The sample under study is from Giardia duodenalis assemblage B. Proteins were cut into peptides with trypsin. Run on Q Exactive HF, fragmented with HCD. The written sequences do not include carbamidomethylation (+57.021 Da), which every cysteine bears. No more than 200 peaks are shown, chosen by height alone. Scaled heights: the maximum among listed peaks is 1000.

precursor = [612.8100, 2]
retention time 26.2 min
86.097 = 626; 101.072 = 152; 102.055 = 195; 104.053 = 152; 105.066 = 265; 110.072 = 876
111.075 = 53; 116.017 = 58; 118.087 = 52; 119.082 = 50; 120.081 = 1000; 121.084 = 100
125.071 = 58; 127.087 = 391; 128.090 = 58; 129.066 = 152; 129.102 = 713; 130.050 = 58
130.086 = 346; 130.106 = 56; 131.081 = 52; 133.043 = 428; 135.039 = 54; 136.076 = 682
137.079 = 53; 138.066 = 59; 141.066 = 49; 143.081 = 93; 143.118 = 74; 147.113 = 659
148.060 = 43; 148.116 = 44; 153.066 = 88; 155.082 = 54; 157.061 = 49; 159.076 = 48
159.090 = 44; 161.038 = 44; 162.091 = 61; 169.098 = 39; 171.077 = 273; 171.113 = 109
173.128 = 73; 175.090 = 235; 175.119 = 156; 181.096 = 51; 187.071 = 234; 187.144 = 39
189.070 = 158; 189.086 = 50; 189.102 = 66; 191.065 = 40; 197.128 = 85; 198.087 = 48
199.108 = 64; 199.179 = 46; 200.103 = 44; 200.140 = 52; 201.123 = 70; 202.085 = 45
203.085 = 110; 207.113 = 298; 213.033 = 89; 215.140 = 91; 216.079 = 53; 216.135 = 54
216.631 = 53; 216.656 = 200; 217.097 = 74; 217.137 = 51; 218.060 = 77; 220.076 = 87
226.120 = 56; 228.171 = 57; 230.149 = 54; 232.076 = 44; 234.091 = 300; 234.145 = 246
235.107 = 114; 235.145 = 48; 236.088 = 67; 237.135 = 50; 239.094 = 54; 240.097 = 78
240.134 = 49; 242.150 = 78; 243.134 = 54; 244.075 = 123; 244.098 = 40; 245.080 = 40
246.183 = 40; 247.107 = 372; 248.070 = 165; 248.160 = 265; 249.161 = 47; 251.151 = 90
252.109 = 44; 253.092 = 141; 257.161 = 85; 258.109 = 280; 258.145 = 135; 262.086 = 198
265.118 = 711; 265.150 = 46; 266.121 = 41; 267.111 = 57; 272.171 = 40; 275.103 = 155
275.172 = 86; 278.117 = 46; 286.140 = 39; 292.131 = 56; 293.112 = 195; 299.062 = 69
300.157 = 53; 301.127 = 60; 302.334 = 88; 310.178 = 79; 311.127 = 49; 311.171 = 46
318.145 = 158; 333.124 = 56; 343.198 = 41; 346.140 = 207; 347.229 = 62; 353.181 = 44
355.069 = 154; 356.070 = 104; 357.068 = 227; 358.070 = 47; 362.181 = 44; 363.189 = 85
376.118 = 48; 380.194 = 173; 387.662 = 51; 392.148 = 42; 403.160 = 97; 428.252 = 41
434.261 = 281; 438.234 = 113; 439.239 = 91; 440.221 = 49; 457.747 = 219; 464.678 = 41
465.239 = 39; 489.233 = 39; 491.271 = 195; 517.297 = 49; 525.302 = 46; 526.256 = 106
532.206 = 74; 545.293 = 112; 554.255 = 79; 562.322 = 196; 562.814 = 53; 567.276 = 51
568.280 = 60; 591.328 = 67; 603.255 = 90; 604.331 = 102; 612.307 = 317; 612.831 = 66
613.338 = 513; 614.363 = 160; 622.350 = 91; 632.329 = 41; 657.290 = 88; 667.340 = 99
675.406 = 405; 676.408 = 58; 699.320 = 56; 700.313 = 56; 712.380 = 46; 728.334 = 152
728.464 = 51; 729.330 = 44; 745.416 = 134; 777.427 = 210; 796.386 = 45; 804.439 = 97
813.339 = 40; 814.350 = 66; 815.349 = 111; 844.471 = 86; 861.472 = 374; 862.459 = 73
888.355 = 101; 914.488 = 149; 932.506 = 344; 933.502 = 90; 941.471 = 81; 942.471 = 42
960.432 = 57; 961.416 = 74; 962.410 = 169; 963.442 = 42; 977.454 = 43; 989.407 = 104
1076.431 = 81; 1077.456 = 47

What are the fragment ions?
ion	m/z
y1 +K	147.113
y2 +S	234.145
y3 +L	347.229
y4 +S	434.261
y5 +Q	562.322
y6 +I	675.406
y7 +E	804.439
y8 +G	861.472
y9 +A	932.506
b2 +EY	293.112
y1-18	129.102
y1-17	130.086
y2-18	216.135
y5-17	545.293
y9-18	914.488
y9-18^2	457.747
b2-18	275.103
b3-18	346.140
b4-18	403.160
b5-18	532.206
a1	102.055
a2	265.118
AGE-18 internal	240.097
AGE internal	258.109
YAG internal	292.131
GEI internal	300.157
L/I immonium	86.097
Q immonium	101.072
Y immonium	136.076
y1-18 isotope	130.106
Y immonium isotope	137.079
y1 isotope	148.116
a2 isotope	266.121
y6 isotope	676.408
y9 isotope	933.502

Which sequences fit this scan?
EYAGEIQSLSK (99%)

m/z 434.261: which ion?
The signal at m/z 434.261 corresponds to y4, namely the last 4 residues (SLSK), charge 1+.